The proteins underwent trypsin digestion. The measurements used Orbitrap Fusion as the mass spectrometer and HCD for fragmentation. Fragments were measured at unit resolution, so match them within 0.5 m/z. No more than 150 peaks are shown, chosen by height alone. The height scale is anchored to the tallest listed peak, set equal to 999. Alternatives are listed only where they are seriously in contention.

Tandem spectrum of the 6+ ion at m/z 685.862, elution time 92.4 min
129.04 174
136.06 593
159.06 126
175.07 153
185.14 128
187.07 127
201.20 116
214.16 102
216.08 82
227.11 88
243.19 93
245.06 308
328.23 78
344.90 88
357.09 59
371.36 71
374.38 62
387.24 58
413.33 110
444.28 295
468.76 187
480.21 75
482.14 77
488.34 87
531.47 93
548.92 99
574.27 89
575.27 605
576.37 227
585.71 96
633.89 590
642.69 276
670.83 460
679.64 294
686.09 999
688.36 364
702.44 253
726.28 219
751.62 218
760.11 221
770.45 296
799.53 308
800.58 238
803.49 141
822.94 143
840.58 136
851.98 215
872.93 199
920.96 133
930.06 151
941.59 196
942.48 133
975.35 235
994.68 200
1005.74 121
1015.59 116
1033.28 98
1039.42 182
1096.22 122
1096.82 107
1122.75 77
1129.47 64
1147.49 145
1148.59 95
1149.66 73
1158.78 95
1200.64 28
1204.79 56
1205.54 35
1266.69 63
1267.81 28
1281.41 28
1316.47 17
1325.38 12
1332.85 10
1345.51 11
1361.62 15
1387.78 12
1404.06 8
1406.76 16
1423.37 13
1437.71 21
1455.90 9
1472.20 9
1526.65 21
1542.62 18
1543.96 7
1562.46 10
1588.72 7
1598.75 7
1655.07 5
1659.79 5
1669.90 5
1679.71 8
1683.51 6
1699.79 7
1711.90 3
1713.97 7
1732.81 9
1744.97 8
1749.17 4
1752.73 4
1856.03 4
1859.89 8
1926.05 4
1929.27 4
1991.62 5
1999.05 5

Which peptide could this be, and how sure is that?
VFRNETLDATHLAEFHQIEGVIADHGLTLGHLMGVLR
Certainty: confident

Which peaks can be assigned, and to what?
175.07: y1 | 344.90: y6++ | 374.38: b6++ | 387.24: y3 | 413.33: y7++ | 444.28: y4 | 488.34: b8++ | 548.92: y10++ | 574.27: b10++ | 575.27: y5 | 576.37: y5 13C | 642.69: b11++ | 688.36: y6 | 702.44: y13++ or b18-H2O+++ | 751.62: b19+++ | 760.11: y14++ | 770.45: b20+++ | 799.53: b14++ | 803.49: b21+++ | 851.98: y16++ | 872.93: b15++ | 920.96: y18-H2O++ | 930.06: y18++ | 941.59: b16++ | 975.35: b8 | 994.68: y19++ | 1005.74: b17++ or b27+++ | 1039.42: b28+++ | 1096.82: y10 | 1129.47: b10-H2O | 1147.49: b10 | 1148.59: b10 13C | 1204.79: b21++ | 1266.69: y12 | 1267.81: y12 13C

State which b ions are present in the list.
b6, b8, b10, b11, b14, b15, b16, b19, b20, b21 and b28.

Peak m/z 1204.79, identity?
You are looking at b21++ at m/z 1204.79, which corresponds to the first 21 residues (VFRNETLDATHLAEFHQIEGV), charge 2+.

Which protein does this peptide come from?
Phenylalanine--tRNA ligase alpha subunit (Farsa, Q8C0C7), residues 356 to 392.

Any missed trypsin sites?
Missed after R3; count 1.